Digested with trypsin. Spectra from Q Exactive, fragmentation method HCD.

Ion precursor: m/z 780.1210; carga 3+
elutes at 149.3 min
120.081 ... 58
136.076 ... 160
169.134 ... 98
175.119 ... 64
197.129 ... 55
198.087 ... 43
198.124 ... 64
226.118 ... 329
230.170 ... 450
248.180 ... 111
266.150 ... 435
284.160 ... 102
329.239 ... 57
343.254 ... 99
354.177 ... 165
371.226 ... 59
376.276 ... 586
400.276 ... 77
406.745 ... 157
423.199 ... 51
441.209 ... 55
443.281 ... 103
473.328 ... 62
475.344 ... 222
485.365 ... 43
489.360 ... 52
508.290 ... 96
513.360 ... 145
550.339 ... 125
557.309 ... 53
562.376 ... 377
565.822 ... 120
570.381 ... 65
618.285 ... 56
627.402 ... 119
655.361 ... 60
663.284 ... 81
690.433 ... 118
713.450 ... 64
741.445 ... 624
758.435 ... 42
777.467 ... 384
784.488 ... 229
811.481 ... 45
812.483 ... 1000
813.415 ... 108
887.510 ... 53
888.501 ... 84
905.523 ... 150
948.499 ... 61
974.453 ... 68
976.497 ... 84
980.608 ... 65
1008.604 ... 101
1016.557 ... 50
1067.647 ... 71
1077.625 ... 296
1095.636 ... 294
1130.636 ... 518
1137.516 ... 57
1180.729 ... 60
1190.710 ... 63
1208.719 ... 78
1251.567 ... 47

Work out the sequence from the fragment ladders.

The 3+ precursor ion, m/z 780.1210, has neutral mass 2337.341 Da.

y ions: C-terminus first, starting mass water plus a proton (19.018):
y1 376.276: +357.258 = K(+229.16)
y2 475.344: +99.068 = V
y3 562.376: +87.032 = S
y4 690.433: +128.057 = Q
y5 777.467: +87.034 = S
y6 905.523: +128.056 = Q
y8 1130.636: +225.113 = a mass that would fit P + Q
From the last y ion up to MH+: 1207.71 = a gap, left open

b series, N-terminal end first, starting from the mass of a proton (1.007):
b1 343.254: +342.247 = L/I with the terminal +229.16
b2 400.276: +57.022 = G
b3 513.360: +113.084 = L/I
b4 570.381: +57.021 = G
b5 627.402: +57.021 = G
b6 741.445: +114.043 = N
b7 812.483: +71.038 = A
b9 1008.604: +196.121 = a mass that would fit P + V
b10 1095.636: +87.032 = S
b11 1208.719: +113.083 = L/I

Reading, N- to C-terminus: (+229.16)-LGLGGNA<196.121>SL<225.113>QSQSVK(+229.16) (unresolved stretches are given as masses). Each L may be isoleucine.

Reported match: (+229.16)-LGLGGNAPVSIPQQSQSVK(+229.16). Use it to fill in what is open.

196.121 = PV (calculated 196.121)
225.113 = PQ (calculated 225.111)
The whole peptide comes to 2337.342 Da, against 2337.341 measured.

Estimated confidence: 99%
Annotation:
169.134	internal-PV-CO
197.129	internal-PV
198.124	internal-PQ-CO
226.118	internal-PQ
230.170	whole tag
266.150	internal-PVS-H2O
284.160	internal-PVS
343.254	b1
354.177	internal-PQQ
376.276	y1
400.276	b2
441.209	internal-PQQS
475.344	y2
485.365	a3
508.290	y7-H2O++
513.360	b3
557.309	y8-NH3++
562.376	y3
565.822	y8++
570.381	b4
627.402	b5
690.433	y4
713.450	a6
741.445	b6
777.467	y5
784.488	a7
812.483	b7
887.510	y6-H2O
888.501	y6-NH3
905.523	y6
980.608	a9
1008.604	b9
1016.557	y7-NH3
1067.647	a10
1077.625	b10-H2O
1095.636	b10
1130.636	y8
1180.729	a11
1190.710	b11-H2O
1208.719	b11